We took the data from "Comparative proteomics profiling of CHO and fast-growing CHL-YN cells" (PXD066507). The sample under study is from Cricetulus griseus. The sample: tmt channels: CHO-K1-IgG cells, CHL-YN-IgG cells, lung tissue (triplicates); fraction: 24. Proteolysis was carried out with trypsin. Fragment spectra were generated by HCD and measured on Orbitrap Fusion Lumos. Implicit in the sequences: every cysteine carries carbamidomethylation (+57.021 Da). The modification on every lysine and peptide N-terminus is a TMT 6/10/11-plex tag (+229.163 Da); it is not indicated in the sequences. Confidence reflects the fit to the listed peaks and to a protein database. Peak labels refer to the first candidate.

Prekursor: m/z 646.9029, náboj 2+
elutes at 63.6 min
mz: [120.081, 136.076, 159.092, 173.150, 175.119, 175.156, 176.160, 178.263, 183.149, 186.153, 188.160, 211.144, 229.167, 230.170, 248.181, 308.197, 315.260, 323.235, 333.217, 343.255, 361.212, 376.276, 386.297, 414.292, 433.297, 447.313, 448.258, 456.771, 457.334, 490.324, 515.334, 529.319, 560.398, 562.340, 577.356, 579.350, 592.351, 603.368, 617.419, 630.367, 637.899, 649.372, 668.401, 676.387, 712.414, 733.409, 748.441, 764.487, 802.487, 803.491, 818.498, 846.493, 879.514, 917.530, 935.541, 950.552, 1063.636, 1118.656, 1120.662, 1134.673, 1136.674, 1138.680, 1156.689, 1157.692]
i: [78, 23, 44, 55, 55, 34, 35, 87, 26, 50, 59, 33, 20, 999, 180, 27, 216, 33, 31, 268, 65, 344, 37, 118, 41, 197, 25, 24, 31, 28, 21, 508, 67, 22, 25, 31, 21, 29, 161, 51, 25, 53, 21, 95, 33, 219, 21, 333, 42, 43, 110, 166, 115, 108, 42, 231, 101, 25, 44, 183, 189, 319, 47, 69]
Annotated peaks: 376.276: y_1, 447.313: y_2, 560.398: y_3, 617.419: y_4, 764.487: y_5, 879.514: y_6, 950.552: y_7, 343.255: b_1, 414.292: b_2, 529.319: b_3, 676.387: b_4, 733.409: b_5, 846.493: b_6, 917.530: b_7, 315.260: a_1, 386.297: a_2, 818.498: a_6, 637.899: parent-18^2, 120.081: imm(F), 230.170: intact tag
Proposed sequence: LADFGLAK
Certainty: probable
Not ruled out: IADFGLAK (unlikely)
Mass alone cannot separate the I and L versions.
Mods: only the fixed ones; Stretches of unproven order: none